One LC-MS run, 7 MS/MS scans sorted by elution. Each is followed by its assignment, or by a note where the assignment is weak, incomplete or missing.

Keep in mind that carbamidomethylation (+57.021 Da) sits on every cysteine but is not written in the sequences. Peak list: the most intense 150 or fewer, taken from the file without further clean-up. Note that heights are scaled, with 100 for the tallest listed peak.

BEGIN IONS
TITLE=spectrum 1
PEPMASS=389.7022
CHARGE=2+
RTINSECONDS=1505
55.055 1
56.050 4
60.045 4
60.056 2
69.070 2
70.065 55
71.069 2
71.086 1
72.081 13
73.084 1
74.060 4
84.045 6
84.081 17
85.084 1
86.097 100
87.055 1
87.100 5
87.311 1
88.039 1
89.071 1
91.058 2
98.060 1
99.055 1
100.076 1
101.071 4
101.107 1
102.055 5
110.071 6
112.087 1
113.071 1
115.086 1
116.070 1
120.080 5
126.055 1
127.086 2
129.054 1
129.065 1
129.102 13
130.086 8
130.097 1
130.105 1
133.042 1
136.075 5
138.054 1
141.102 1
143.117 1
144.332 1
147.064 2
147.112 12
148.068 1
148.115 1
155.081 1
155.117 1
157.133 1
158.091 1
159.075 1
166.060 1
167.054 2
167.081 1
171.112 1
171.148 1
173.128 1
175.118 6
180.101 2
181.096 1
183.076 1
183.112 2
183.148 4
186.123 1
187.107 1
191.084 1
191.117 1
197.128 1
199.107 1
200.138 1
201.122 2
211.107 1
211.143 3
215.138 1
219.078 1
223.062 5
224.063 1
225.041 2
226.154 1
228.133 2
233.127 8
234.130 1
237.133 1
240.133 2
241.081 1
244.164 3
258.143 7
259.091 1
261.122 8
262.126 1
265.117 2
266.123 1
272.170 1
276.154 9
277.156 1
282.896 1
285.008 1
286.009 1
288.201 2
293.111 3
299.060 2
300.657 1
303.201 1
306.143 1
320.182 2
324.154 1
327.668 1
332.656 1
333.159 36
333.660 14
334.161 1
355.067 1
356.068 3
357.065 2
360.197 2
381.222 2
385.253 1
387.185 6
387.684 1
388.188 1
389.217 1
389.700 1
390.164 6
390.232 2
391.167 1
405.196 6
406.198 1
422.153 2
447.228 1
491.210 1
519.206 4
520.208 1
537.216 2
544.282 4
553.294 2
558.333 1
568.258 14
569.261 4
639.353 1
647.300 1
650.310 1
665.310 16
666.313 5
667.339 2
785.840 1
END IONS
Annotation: 60.045 [imm(S)], 84.045 [imm(E-H2O)], 84.081 [imm(K-NH3)], 85.084 [imm(K-NH3) 13C], 101.107 [a1], 102.055 [imm(E)], 129.102 [y1-H2O], 130.086 [y1-NH3], 130.105 [y1-H2O 13C], 147.112 [y1], 148.115 [y1 13C], 199.107 [b2-NH3], 258.143 [y2-H2O], 276.154 [y2], 277.156 [y2 13C], 387.185 [y3-H2O], 388.188 [y3-H2O 13C], 389.700 [precursor 2+], 405.196 [y3], 406.198 [y3 13C], 650.310 [y6]
Peptide call: KSSAEEK
ID confidence: possible
Lower-ranked matches: none

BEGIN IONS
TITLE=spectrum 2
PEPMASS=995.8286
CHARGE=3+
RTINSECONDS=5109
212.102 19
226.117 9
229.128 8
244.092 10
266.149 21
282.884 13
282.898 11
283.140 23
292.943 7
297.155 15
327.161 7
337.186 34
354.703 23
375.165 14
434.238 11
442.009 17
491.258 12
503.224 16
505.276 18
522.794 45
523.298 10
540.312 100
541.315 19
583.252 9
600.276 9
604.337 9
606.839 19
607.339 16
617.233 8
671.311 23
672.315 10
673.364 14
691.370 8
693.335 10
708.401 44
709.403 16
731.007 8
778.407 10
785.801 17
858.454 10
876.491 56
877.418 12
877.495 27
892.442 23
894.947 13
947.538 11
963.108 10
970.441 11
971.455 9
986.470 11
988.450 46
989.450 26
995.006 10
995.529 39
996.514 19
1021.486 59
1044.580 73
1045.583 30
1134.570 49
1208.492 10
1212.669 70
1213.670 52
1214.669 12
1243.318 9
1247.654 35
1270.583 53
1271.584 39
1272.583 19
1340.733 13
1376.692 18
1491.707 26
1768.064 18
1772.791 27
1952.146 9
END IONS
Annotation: none made
Peptide call: no confident match
A peptide near this m/z would explain some peaks: VTDNADELIENSSLTSQR, 2+, precursor 996.48. Ions: 491.258 [y4], 604.337 [y5], 691.370 [y6], 778.407 [y7], 1021.486 [y9], 1134.570 [y10], 1247.654 [y11]

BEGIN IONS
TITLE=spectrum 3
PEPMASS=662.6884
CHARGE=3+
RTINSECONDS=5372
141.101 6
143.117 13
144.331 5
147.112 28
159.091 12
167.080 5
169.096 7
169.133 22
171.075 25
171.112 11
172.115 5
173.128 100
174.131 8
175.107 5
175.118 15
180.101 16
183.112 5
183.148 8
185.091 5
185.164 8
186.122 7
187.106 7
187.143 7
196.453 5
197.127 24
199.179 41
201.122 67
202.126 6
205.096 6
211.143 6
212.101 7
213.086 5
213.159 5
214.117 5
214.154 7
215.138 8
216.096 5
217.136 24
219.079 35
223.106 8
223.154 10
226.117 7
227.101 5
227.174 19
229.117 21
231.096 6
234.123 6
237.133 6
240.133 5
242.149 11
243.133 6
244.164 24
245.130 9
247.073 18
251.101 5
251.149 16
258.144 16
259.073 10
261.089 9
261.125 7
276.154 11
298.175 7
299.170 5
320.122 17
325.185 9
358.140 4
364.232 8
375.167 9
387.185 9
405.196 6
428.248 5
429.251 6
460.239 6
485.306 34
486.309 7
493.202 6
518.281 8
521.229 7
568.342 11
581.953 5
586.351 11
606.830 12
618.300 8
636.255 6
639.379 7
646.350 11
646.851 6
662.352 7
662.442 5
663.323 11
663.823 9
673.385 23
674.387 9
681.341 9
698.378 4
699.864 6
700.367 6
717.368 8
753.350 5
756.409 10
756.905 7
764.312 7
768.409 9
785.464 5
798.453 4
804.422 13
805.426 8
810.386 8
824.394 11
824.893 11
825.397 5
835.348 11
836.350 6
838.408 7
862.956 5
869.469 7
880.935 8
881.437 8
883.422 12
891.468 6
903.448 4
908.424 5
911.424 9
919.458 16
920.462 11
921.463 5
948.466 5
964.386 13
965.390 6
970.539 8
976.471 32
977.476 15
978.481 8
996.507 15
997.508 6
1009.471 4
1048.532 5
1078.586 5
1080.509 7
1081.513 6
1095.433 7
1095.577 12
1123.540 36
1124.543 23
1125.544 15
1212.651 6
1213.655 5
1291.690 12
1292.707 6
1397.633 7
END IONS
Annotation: none made
Peptide call: unknown

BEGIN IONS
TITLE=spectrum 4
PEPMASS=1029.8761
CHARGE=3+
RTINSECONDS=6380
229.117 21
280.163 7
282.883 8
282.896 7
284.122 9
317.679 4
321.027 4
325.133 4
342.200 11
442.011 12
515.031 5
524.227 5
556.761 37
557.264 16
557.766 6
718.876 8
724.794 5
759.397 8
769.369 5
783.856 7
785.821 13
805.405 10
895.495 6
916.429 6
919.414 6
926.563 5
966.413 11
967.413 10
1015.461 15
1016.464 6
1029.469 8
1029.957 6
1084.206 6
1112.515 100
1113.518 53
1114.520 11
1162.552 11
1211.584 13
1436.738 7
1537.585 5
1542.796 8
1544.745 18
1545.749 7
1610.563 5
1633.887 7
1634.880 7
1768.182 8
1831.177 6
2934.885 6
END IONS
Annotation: none made
Peptide call: no peptide assigned

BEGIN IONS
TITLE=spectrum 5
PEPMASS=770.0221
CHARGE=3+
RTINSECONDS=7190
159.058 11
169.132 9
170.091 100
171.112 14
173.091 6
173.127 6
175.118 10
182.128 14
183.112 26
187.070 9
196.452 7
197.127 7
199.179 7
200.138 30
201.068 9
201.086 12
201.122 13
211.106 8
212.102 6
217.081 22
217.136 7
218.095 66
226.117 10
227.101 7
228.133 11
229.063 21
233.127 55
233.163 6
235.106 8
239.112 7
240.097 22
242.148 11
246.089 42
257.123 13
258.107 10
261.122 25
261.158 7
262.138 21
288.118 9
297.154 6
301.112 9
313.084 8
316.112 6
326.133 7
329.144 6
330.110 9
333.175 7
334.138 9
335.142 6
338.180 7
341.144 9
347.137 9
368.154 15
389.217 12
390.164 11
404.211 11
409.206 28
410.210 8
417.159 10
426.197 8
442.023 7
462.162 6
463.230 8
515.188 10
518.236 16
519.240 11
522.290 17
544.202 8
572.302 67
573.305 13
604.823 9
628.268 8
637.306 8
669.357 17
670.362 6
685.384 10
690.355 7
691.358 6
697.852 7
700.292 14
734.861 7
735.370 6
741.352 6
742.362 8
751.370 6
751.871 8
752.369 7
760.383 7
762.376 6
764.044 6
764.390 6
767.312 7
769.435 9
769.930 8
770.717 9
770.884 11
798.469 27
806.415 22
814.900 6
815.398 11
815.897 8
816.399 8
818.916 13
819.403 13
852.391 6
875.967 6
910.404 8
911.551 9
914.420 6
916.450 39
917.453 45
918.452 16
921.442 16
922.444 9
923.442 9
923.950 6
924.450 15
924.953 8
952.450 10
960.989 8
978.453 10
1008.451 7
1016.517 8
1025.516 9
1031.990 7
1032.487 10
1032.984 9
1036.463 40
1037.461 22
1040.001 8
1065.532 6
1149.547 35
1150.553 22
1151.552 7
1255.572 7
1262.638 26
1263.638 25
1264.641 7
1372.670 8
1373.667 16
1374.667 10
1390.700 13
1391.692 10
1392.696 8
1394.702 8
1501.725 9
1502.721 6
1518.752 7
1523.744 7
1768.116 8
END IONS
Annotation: none made
Peptide call: unidentified

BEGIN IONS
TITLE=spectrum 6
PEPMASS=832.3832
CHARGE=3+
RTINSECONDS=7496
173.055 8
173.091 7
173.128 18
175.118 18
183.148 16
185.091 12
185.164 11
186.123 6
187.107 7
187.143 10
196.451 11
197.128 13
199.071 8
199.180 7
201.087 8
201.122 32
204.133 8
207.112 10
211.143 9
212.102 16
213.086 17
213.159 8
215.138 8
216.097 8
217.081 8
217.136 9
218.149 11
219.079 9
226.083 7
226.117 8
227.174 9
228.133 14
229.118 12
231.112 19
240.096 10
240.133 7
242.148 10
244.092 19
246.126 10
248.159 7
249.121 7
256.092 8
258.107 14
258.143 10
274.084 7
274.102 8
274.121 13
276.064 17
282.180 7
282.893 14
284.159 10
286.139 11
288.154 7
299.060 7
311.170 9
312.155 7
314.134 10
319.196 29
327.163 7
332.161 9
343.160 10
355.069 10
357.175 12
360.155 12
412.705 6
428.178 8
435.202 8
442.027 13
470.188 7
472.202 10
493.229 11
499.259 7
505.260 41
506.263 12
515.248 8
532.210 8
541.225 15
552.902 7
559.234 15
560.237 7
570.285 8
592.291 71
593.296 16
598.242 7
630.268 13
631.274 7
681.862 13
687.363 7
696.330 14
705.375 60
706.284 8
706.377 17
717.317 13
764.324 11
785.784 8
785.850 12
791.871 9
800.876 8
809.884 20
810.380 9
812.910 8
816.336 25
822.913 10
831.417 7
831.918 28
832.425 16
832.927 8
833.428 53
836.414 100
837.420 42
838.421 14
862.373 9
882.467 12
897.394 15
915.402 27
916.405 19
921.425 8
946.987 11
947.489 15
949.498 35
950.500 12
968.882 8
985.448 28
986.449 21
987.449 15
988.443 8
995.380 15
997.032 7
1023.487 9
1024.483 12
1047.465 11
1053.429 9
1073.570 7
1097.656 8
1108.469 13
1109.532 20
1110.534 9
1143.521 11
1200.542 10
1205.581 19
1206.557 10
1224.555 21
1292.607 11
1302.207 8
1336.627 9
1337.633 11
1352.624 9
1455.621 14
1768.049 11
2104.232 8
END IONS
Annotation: none made
Peptide call: none found

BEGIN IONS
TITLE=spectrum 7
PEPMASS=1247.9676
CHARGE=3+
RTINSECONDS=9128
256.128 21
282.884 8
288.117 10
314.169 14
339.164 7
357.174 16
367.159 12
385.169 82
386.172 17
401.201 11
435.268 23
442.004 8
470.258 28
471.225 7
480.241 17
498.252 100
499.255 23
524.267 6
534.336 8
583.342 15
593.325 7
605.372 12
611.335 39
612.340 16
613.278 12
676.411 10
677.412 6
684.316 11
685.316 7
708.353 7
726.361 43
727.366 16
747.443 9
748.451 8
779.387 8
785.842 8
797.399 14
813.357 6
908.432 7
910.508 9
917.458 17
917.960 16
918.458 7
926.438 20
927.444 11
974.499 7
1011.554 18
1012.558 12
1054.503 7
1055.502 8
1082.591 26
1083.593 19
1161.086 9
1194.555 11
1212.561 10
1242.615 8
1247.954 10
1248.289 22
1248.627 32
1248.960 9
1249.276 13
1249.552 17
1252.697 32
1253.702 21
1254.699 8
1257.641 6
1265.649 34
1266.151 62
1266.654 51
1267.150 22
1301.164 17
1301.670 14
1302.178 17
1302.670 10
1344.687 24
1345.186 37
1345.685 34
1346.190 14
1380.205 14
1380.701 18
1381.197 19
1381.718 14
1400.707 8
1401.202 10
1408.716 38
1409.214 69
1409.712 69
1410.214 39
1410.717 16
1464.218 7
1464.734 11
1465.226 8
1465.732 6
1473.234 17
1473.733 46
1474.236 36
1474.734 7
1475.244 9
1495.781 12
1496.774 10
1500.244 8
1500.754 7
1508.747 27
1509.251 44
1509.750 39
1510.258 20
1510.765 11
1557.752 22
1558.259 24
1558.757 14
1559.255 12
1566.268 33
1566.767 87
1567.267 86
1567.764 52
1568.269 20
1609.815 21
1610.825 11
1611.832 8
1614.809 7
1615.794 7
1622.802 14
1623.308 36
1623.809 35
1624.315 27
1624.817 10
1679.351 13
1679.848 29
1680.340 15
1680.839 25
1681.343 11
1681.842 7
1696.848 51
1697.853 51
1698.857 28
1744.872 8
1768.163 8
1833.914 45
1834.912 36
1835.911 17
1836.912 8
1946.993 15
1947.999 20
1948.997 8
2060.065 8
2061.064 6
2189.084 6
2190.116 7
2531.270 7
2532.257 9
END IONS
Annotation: 256.128 [b3], 288.117 [internal SAE], 314.169 [internal AEL], 357.174 [a4], 367.159 [b4-H2O], 385.169 [b4], 386.172 [b4 13C], 401.201 [internal SAEL], 435.268 [y3], 470.258 [a5], 471.225 [internal PLME], 480.241 [b5-H2O], 498.252 [b5], 499.255 [b5 13C], 534.336 [y4], 583.342 [a6], 593.325 [b6-H2O], 605.372 [y5], 611.335 [b6], 612.340 [b6 13C], 676.411 [y6], 677.412 [y6 13C], 708.353 [b7-H2O], 726.361 [b7], 727.366 [b7 13C], 747.443 [y7], 748.451 [y7 13C], 779.387 [b8-H2O], 797.399 [b8], 908.432 [b9-H2O], 910.508 [y8], 917.458 [y17 2+], 917.960 [y17 2+ 13C], 918.458 [y17 2+ 13C2], 926.438 [b9], 927.444 [b9 13C], 1011.554 [y9], 1012.558 [y9 13C], 1054.503 [b11], 1055.502 [b11 13C], 1082.591 [y10], 1083.593 [y10 13C], 1194.555 [b13-H2O], 1212.561 [b13], 1247.954 [precursor 3+], 1248.289 [precursor 3+ 13C], 1248.627 [precursor 3+ 13C2], 1248.960 [precursor 3+ 13C3], 1252.697 [y12], 1253.702 [y12 13C], 1254.699 [y12 13C2], 1265.649 [y23 2+], 1266.151 [y23 2+ 13C], 1266.654 [y23 2+ 13C2], 1267.150 [y23 2+ 13C3], 1301.164 [y24 2+], 1301.670 [y24 2+ 13C], 1302.178 [y24 2+ 13C2], 1302.670 [y24 2+ 13C3], 1344.687 [y25 2+], 1345.186 [y25 2+ 13C], 1345.685 [y25 2+ 13C2], 1346.190 [y25 2+ 13C3], 1380.205 [y26 2+], 1380.701 [y26 2+ 13C], 1381.197 [y26 2+ 13C2], 1408.716 [y27 2+], 1409.214 [y27 2+ 13C], 1409.712 [y27 2+ 13C2], 1410.214 [y27 2+ 13C3], 1464.218 [y28-H2O 2+], 1473.234 [y28 2+], 1473.733 [y28 2+ 13C], 1474.236 [y28 2+ 13C2], 1474.734 [y28 2+ 13C3], 1495.781 [y14], 1496.774 [y14 13C], 1500.244 [y29-NH3 2+], 1500.754 [y29-NH3 2+ 13C], 1508.747 [y29 2+], 1509.251 [y29 2+ 13C], 1509.750 [y29 2+ 13C2], 1510.258 [y29 2+ 13C3], 1557.752 [y30-NH3 2+], 1558.259 [y30-NH3 2+ 13C], 1558.757 [y30-NH3 2+ 13C2], 1559.255 [y30-NH3 2+ 13C3], 1566.268 [y30 2+], 1566.767 [y30 2+ 13C], 1567.267 [y30 2+ 13C2], 1567.764 [y30 2+ 13C3], 1609.815 [y15], 1610.825 [y15 13C], 1611.832 [y15 13C2], 1622.802 [y31 2+], 1623.308 [y31 2+ 13C], 1623.809 [y31 2+ 13C2], 1624.315 [y31 2+ 13C3], 1679.351 [y32 2+], 1679.848 [y32 2+ 13C], 1680.340 [y32 2+ 13C2], 1680.839 [y32 2+ 13C3], 1696.848 [y16], 1697.853 [y16 13C], 1698.857 [y16 13C2], 1833.914 [y17], 1834.912 [y17 13C], 1835.911 [y17 13C2], 1836.912 [y17 13C3], 1946.993 [y18], 1947.999 [y18 13C], 1948.997 [y18 13C2], 2060.065 [y19], 2061.064 [y19 13C]
Peptide call: PSAELIDAEGASAPLMELLHSNNEGIATYAAAVLFR
ID confidence: probable
Lower-ranked matches: none
Monoisotopic mass: 3740.8720 Da
Error: +2.4 ppm
Residues the ladder does not order: P1-A3, P14-E17, N23-E24, G25-I26, L34-R36

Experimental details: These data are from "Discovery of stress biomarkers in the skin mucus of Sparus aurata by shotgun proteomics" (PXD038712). Sample: Sparus aurata. The sample: material: skin mucus; treatment: hypoxia. Proteins were proteolysed with trypsin. Instrument of acquisition: Q Exactive.